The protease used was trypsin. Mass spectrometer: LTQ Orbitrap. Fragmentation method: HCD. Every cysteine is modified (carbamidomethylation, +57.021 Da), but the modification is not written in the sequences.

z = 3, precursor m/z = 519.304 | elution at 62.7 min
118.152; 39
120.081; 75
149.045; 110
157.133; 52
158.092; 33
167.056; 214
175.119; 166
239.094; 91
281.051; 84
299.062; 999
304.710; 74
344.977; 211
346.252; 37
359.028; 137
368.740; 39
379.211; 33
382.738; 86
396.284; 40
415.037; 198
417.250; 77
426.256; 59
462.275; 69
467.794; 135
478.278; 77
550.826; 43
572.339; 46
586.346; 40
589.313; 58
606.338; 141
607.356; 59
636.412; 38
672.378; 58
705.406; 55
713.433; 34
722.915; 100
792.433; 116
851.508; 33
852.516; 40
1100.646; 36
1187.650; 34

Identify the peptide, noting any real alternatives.
1. (me2)-PSK(me2)GPLQSVQVFGR	90%

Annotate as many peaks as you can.
imm. F: 120.081
y1-NH3: 158.092
y1: 175.119
y3: 379.211
b7(2+): 382.738
b8-H2O(2+): 417.250
b8(2+): 426.256
y4: 478.278
y5-NH3: 589.313
y5: 606.338
b6: 636.412
y6: 705.406
y7: 792.433
b8: 851.508
y11: 1187.650

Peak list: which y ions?
y1, y3, y4, y5, y6, y7 and y11.

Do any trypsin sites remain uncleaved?
Count: 0.

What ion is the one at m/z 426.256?
m/z 426.256 is assigned as b8(2+), that is, the first 8 residues (PSKGPLQS), charge 2+.